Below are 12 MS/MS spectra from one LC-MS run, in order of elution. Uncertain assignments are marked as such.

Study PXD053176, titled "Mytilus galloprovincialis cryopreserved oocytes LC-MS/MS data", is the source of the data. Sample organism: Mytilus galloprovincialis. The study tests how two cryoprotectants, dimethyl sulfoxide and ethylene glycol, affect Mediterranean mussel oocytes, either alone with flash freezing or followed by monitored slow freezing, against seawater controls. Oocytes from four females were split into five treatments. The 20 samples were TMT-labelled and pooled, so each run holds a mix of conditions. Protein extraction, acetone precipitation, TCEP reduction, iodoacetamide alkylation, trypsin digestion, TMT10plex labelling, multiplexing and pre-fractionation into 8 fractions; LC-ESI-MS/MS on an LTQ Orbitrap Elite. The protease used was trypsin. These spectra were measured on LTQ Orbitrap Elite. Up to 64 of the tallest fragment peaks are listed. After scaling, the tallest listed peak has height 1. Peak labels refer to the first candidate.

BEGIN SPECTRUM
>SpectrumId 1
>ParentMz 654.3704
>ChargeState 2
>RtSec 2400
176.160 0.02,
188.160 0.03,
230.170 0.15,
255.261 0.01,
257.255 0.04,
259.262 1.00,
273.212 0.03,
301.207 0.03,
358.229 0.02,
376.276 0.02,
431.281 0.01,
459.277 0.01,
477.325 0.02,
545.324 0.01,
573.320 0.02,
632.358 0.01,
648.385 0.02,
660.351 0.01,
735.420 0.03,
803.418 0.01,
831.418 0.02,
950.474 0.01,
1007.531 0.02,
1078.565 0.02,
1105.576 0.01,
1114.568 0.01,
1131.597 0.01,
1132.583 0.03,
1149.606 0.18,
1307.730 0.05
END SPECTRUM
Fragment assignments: 376.276 (y_1+), 477.325 (y_2+), 648.385 (y_4+), 735.420 (y_5+), 1007.531 (y_8+), 301.207 (b_1+), 358.229 (b_2+), 459.277 (b_3+), 573.320 (b_4+), 660.351 (b_5+), 831.418 (b_7+), 273.212 (a_1+), 431.281 (a_3+), 545.324 (a_4+), 632.358 (a_5+), 803.418 (a_7+), 1307.730 (precursor+), 230.170 (intact tag)
Putative peptide: (+229.16)-AGTNSGNTK(+229.16)
Est. probability: 90%

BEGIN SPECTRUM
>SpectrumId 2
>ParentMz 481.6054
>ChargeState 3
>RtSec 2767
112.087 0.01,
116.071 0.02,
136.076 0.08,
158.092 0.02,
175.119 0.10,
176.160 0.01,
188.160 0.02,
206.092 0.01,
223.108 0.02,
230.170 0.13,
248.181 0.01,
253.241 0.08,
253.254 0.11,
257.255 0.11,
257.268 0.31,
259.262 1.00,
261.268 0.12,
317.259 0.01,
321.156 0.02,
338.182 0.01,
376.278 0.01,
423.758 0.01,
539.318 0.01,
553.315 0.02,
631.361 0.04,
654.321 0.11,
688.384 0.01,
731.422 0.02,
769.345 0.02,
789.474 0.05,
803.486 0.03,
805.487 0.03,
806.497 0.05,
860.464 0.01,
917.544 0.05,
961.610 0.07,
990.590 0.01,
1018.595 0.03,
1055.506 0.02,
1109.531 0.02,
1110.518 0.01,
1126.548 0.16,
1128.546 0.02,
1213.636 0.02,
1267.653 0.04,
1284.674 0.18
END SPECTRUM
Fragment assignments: 175.119 (y_1+), 338.182 (y_2+), 654.321 (y_6+), 769.345 (y_7+), 423.758 (b_4++), 917.544 (b_5+), 1018.595 (b_6+), 553.315 (b_7++), 158.092 (y_1-NH3+), 321.156 (y_2-NH3+), 112.087 (immonium R-NH3), 136.076 (immonium Y), 230.170 (intact tag)
Putative peptide: (+229.16)-SK(+229.16)DGATSYR
Est. probability: 99%

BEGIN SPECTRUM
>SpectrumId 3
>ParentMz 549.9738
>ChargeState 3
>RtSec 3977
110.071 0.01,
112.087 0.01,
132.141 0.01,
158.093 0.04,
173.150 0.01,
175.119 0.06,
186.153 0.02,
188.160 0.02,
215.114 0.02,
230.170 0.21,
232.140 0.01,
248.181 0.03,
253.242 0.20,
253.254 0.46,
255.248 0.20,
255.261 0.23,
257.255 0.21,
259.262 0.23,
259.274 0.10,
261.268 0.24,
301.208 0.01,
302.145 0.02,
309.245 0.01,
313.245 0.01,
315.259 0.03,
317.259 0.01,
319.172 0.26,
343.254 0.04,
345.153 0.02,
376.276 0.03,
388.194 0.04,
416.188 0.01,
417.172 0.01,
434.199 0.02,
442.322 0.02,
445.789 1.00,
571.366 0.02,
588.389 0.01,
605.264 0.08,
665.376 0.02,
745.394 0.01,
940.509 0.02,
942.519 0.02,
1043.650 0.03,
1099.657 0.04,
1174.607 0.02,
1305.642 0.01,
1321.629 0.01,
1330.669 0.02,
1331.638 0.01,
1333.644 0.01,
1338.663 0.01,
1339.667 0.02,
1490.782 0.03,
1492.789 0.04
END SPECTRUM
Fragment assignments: 175.119 (y_1+), 232.140 (y_2+), 319.172 (y_3+), 434.199 (y_4+), 605.264 (y_6+), 343.254 (b_1+), 442.322 (b_2+), 571.366 (b_3+), 1043.650 (b_5+), 665.376 (b_8++), 158.093 (y_1-NH3+), 215.114 (y_2-NH3+), 302.145 (y_3-NH3+), 416.188 (y_4-H2O+), 417.172 (y_4-NH3+), 315.259 (a_1+), 112.087 (immonium R-NH3), 230.170 (intact tag)
Putative peptide: (+229.16)-LVEK(+229.16)DGNN(+0.98)SGR
Est. probability: 99%

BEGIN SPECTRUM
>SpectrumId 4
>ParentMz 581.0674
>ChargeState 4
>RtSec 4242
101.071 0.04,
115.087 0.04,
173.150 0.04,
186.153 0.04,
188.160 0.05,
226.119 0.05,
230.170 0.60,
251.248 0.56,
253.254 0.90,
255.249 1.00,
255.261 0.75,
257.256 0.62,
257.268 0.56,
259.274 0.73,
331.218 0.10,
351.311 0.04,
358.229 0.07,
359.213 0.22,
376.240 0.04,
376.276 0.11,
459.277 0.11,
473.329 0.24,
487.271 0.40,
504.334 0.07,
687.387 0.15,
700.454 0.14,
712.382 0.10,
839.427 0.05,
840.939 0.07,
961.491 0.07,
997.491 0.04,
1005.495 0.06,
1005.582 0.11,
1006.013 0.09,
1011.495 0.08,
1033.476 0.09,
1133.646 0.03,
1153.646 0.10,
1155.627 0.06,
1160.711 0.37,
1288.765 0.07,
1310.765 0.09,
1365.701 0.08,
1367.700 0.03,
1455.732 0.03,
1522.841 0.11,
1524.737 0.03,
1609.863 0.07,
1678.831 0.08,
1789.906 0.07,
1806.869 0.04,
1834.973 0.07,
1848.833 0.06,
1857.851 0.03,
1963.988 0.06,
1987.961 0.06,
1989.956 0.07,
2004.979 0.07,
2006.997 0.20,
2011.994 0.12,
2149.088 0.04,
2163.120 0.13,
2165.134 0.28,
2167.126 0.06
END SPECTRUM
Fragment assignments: 376.276 (y_1+), 504.334 (y_2+), 700.454 (y_4+), 1522.841 (y_9+), 1609.863 (y_10+), 1834.973 (y_12+), 359.213 (b_1+), 487.271 (b_2+), 712.382 (b_4+), 1033.476 (b_7+), 331.218 (a_1+), 459.277 (a_2+), 101.071 (immonium Q), 230.170 (intact tag)
Putative peptide: (+229.16)-EQPQSPDAC(+57.02)K(+229.16)PVQK(+229.16) + a sodium ion in place of a proton (+21.982 Da) (site open)
Est. probability: 90%

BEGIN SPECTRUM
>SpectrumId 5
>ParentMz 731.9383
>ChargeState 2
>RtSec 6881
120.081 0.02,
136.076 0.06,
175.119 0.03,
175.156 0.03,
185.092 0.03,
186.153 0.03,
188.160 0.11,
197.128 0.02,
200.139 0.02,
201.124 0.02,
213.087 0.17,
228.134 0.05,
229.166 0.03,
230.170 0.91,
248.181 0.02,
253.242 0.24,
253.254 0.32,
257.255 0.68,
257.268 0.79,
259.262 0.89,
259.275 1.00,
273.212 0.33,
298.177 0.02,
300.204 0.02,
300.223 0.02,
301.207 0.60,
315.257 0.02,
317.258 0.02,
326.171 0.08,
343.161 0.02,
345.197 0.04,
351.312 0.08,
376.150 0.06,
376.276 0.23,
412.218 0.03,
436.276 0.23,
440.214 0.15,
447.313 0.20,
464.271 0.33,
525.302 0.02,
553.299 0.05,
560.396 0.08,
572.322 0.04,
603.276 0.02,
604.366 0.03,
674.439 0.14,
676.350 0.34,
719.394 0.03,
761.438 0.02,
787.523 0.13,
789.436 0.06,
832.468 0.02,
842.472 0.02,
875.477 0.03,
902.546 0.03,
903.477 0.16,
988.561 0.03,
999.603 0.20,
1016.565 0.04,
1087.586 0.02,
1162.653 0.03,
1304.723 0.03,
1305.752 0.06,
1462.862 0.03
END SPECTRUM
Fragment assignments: 376.276 (y_1+), 447.313 (y_2+), 560.396 (y_3+), 674.439 (y_4+), 787.523 (y_5+), 902.546 (y_6+), 999.603 (y_7+), 301.207 (b_1+), 464.271 (b_2+), 676.350 (b_4+), 789.436 (b_5+), 903.477 (b_6+), 1016.565 (b_7+), 273.212 (a_1+), 436.276 (a_2+), 761.438 (a_5+), 875.477 (a_6+), 988.561 (a_7+), 1462.862 (precursor+), 326.171 (internal-PDI), 343.161 (internal-DIN), 376.150 (internal-YPD), 440.214 (internal-PDIN), 553.299 (internal-PDINI), 136.076 (immonium Y), 230.170 (intact tag)
Putative peptide: (+229.16)-AYPDINIAK(+229.16)
Est. probability: 99%

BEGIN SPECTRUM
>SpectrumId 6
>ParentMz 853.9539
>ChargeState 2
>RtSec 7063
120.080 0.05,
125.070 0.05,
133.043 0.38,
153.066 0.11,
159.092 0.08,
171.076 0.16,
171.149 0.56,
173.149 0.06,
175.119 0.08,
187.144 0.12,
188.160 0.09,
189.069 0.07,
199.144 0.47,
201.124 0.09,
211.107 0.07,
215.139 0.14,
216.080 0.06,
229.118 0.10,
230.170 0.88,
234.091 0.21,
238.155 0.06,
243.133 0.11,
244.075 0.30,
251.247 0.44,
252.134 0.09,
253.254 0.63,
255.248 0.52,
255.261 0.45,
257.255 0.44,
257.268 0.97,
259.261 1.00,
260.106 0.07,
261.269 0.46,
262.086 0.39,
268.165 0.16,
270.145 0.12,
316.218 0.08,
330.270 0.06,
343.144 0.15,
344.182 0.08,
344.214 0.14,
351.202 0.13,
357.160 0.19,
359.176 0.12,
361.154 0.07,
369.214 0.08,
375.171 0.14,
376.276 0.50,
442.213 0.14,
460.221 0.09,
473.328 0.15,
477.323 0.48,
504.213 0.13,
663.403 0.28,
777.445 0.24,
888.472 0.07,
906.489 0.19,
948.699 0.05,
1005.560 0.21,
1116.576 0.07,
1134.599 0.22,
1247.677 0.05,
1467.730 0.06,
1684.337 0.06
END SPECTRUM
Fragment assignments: 376.276 (y_1+), 477.323 (y_2+), 663.403 (y_3+), 777.445 (y_4+), 906.489 (y_5+), 1005.560 (y_6+), 1134.599 (y_7+), 1247.677 (y_8+), 199.144 (b_2+), 359.176 (b_3+), 460.221 (b_4+), 888.472 (y_5-H2O+), 442.213 (b_4-H2O+), 171.149 (a_2+), 343.144 (internal-VC(+57.02)T-H2O), 344.182 (internal-TIE), 357.160 (internal-C(+57.02)TI-H2O), 361.154 (internal-VC(+57.02)T), 375.171 (internal-C(+57.02)TI), 504.213 (internal-C(+57.02)TIE), 133.043 (immonium C(cam)), 159.092 (immonium W), 230.170 (intact tag)
Putative peptide: VVC(+57.02)TIEVENWTK(+229.16)
Est. probability: 99%

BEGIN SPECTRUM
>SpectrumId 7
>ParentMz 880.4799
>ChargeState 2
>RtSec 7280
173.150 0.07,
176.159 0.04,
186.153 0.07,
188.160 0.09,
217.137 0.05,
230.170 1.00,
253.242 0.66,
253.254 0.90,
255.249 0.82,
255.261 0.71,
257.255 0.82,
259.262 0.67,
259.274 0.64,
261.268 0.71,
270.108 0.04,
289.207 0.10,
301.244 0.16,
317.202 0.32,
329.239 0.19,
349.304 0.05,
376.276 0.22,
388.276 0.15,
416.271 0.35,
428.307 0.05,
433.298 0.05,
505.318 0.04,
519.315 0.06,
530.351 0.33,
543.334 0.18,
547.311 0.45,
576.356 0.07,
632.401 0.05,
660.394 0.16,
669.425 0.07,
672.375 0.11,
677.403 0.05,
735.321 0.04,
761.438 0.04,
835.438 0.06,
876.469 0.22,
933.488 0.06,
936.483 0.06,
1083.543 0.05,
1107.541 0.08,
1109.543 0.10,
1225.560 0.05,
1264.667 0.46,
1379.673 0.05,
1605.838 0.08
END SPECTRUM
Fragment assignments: 376.276 (y_1+), 505.318 (y_2+), 576.356 (y_3+), 677.403 (y_4+), 329.239 (b_1+), 428.307 (b_2+), 543.334 (b_3+), 672.375 (b_4+), 835.438 (b_5+), 936.483 (b_6+), 301.244 (a_1+), 230.170 (intact tag)
Putative peptide: (+229.16)-VVN(+0.98)EYTFTAEK(+229.16)
Est. probability: 90%

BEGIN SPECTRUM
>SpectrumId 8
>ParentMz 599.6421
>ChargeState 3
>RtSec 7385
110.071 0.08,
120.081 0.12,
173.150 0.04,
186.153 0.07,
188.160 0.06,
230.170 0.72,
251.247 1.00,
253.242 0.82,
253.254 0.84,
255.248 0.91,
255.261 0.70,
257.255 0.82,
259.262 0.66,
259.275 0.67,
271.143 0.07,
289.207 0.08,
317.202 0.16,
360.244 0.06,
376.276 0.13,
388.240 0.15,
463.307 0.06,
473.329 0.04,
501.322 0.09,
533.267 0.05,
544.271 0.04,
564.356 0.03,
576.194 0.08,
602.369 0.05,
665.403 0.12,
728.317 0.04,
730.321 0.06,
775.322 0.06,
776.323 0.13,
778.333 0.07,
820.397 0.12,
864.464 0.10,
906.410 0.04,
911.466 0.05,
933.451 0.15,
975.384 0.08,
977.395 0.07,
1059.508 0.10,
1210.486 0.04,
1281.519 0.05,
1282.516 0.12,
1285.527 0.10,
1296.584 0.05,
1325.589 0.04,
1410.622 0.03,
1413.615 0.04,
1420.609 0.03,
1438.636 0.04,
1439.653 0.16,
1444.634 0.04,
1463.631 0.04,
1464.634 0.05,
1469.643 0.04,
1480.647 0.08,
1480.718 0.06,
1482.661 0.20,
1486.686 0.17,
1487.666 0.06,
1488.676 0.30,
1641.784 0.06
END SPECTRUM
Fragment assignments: 376.276 (y_1+), 463.307 (y_2+), 564.356 (y_3+), 665.403 (y_4+), 933.451 (y_6+), 1296.584 (y_9+), 1480.718 (y_11+), 317.202 (b_1+), 388.240 (b_2+), 501.322 (b_3+), 602.369 (b_4+), 864.464 (b_6+), 289.207 (a_1+), 360.244 (a_2+), 473.329 (a_3+), 120.081 (immonium F), 230.170 (intact tag)
Putative peptide: (+229.16)-SALTFDMDTTSK(+229.16) with a sodium ion in place of a proton (+21.982 Da); the site is not settled
Est. probability: 40%

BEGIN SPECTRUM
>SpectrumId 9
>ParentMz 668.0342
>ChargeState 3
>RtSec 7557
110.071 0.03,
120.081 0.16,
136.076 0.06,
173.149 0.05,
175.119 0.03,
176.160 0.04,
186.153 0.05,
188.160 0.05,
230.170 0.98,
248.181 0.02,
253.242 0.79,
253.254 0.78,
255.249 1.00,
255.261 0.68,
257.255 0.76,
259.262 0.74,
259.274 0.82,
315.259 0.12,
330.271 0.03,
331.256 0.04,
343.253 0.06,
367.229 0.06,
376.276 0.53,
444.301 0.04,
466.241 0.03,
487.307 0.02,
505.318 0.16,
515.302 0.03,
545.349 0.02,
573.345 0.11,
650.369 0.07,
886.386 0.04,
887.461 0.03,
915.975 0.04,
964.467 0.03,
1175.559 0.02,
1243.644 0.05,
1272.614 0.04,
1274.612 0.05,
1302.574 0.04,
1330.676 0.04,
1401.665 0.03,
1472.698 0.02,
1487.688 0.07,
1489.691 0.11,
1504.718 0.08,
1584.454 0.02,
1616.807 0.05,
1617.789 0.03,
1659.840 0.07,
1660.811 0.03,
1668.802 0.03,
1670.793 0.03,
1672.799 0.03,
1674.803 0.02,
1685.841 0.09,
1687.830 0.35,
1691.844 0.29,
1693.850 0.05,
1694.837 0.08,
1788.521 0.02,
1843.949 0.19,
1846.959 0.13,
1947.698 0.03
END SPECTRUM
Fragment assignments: 376.276 (y_1+), 1243.644 (y_8+), 1330.676 (y_9+), 1659.840 (y_12+), 343.253 (b_1+), 444.301 (b_2+), 573.345 (b_3+), 315.259 (a_1+), 545.349 (a_3+), 136.076 (immonium Y), 230.170 (intact tag)
Putative peptide: (+229.16)-LTEVSPNLTQYEK(+229.16) with a sodium ion in place of a proton (+21.982 Da); the site is not settled
Est. probability: 25%

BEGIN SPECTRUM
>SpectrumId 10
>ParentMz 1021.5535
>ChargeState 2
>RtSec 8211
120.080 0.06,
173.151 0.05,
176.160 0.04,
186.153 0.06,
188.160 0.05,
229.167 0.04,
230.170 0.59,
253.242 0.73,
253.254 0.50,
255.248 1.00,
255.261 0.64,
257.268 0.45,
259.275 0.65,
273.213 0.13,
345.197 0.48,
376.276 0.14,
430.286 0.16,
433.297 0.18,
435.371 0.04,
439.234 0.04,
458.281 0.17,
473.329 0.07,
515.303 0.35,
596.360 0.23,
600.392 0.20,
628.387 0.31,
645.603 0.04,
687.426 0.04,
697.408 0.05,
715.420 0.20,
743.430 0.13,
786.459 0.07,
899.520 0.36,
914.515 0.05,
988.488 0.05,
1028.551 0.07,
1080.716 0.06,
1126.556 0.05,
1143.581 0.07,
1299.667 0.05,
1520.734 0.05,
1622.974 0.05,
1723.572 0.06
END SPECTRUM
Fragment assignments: 376.276 (y_1+), 433.297 (y_2+), 596.360 (y_3+), 743.430 (y_4+), 899.520 (y_6+), 345.197 (b_1+), 458.281 (b_2+), 515.303 (b_3+), 628.387 (b_4+), 715.420 (b_5+), 786.459 (b_6+), 914.515 (b_7+), 1028.551 (b_8+), 1143.581 (b_9+), 1299.667 (b_11+), 697.408 (b_5-H2O+), 1126.556 (b_9-NH3+), 430.286 (a_2+), 600.392 (a_4+), 687.426 (a_5+), 120.080 (immonium F), 230.170 (intact tag)
Putative peptide: (+229.16)-DLGLSAQNN(+0.98)GVFYGK(+229.16)
Est. probability: 90%

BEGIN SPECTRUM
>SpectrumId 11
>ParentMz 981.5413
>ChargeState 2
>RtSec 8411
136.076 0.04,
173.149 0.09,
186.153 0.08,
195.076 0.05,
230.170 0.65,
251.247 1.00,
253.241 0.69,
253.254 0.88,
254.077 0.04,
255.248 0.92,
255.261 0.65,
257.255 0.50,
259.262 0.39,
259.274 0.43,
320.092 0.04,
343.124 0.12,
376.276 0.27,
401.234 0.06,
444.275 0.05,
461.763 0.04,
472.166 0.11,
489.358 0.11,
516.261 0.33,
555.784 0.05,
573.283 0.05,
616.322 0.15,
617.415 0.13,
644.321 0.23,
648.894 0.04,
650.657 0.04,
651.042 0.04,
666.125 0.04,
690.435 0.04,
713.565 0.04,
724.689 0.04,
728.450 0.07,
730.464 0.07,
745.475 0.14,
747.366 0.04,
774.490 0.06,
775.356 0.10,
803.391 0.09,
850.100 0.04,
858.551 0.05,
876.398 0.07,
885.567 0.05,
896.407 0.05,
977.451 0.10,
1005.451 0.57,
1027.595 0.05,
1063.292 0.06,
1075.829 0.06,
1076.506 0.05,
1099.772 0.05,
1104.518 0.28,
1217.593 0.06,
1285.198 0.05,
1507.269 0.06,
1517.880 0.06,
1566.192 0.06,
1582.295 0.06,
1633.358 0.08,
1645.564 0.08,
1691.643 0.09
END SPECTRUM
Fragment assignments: 376.276 (y_1+), 489.358 (y_2+), 617.415 (y_3+), 745.475 (y_4+), 858.551 (y_5+), 401.234 (b_2+), 516.261 (b_3+), 573.283 (b_4+), 644.321 (b_5+), 775.356 (b_6+), 876.398 (b_7+), 1005.451 (b_8+), 1104.518 (b_9+), 1217.593 (b_10+), 728.450 (y_4-NH3+), 616.322 (a_5+), 747.366 (a_6+), 977.451 (a_8+), 230.170 (intact tag)
Putative peptide: (+229.16)-GNN(+0.98)GAMTEVIQQLK(+229.16)
Est. probability: 98%

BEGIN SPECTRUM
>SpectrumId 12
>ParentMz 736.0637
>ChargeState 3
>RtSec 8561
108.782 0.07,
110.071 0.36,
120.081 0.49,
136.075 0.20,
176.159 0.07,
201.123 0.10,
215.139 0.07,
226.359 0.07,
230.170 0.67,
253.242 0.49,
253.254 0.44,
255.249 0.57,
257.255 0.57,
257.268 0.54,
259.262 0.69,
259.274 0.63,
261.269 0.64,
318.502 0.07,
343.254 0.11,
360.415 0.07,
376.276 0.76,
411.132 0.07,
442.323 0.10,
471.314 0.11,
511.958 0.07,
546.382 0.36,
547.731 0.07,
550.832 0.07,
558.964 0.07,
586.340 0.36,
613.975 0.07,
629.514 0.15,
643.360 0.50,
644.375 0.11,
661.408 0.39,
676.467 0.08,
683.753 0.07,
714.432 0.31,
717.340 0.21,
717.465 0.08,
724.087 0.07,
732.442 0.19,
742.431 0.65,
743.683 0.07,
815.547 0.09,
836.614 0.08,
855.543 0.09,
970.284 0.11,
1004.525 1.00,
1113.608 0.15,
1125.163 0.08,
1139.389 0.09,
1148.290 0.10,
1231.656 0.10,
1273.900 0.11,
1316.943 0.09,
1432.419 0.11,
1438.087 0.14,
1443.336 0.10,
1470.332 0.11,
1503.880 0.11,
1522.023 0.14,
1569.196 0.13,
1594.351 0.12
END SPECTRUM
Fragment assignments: 376.276 (y_1+), 546.382 (y_3+), 661.408 (y_4+), 732.442 (y_5+), 343.254 (b_1+), 471.314 (b_2+), 586.340 (b_3+), 643.360 (b_4+), 742.431 (b_5+), 1004.525 (b_7+), 1231.656 (b_9+), 644.375 (y_4-NH3+), 714.432 (a_5+), 120.081 (immonium F), 230.170 (intact tag)
Putative peptide: (+229.16)-IQDGVFDINNEAN(+0.98)GIK(+229.16)
Est. probability: 90%